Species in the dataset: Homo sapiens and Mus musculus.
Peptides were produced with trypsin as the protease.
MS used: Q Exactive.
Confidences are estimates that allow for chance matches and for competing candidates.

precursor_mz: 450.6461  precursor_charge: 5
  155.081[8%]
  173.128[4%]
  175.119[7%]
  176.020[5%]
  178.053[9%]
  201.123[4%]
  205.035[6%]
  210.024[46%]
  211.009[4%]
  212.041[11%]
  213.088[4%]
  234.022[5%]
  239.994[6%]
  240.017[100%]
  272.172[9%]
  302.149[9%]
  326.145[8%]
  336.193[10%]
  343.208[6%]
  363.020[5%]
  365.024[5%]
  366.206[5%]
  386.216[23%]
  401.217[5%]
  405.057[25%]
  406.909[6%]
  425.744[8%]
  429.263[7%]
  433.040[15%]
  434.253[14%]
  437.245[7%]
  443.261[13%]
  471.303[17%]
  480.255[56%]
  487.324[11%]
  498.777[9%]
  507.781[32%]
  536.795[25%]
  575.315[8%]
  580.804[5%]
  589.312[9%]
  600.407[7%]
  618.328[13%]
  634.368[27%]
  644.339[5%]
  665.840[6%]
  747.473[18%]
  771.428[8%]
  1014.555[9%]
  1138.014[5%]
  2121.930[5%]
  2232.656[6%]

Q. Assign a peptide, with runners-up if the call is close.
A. KLSRADLTEYLSTHYKAPR
Confidence: 0.99
Other candidates: none

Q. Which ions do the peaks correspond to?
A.
mz,ion
173.128,internal LS-CO
175.119,y1
201.123,internal LS
272.172,y2
326.145,internal STH
336.193,b6^2+
343.208,y3
386.216,y6^2+
434.253,b8-H2O^2+
443.261,b8^2+
471.303,y4
480.255,y8^2+
498.777,b9-H2O^2+
507.781,b9^2+
536.795,y9^2+
580.804,b10-NH3^2+
589.312,b10^2+
618.328,y10^2+
634.368,y5
771.428,y6
1014.555,b9

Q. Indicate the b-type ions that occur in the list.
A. b6, b8, b9 and b10.